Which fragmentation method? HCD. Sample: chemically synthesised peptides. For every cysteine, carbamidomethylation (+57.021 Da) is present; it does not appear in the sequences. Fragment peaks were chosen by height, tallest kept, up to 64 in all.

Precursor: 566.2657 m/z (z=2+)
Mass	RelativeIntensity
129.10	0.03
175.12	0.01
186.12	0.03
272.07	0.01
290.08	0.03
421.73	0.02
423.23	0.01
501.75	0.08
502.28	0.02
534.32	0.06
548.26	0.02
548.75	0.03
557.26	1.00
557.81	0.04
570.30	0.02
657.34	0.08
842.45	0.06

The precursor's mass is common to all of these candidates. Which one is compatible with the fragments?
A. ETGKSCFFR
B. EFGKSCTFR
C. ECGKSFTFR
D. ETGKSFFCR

Answer: C, ECGKSFTFR. Compare the matched b and y ions: 2 for A, 3 for B, 8 for C and 2 for D.

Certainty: firm
Identified fragments: 175.12: y1, 423.23: y3, 570.30: y4, 657.34: y5, 842.45: y7, 421.73: y7^2, 501.75: y8^2, 290.08: b2, 272.07: b2-H2O, 557.26: precursor-H2O^2, 186.12: int. GK